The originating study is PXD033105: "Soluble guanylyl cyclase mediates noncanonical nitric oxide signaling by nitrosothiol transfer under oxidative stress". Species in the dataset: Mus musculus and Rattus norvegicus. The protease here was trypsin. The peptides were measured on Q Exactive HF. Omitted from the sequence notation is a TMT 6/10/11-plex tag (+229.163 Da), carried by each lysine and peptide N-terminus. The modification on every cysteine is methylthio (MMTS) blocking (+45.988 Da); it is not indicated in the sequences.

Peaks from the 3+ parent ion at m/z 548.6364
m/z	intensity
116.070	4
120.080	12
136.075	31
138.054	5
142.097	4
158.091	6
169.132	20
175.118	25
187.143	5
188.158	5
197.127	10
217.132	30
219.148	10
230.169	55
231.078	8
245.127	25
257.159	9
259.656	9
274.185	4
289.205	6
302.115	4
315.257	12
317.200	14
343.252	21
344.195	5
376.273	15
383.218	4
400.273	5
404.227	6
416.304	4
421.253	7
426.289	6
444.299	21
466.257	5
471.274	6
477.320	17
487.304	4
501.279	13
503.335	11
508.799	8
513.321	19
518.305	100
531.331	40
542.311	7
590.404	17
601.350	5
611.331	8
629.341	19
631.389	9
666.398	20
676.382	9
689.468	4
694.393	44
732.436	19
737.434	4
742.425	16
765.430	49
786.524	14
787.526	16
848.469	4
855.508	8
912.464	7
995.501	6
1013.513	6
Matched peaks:
y1 175.118
y2 274.185
y3 421.253
y4 518.305
y4^2 259.656
y5 631.389
y6 732.436
b1 343.252
b2 444.299
b3 531.331
b4 694.393
b5 765.430
b6 912.464
b7 1013.513
y1-NH3 158.091
y2-NH3 257.159
y3-NH3 404.227
y4-NH3 501.279
b2-H2O 426.289
b3-H2O 513.321
b4-H2O 676.382
b6-CH4SO 848.469
b7-H2O 995.501
a1 315.257
a2 416.304
a3 503.335
a4 666.398
a5 737.434
int. PF-CO 217.132
int. PF 245.127
int. PFV 344.195
Imm-F 120.080
Imm-Y 136.075
tag ion 230.169
Proposed peptide: LTSYAM[+15.9949]TIPFVR (99%)
Precursor error: -5.0 ppm; Bond coverage: 11 of 11; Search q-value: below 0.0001; Protein match: Trifunctional enzyme subunit alpha, mitochondrial (Hadha, Q64428); Order taken from the database: none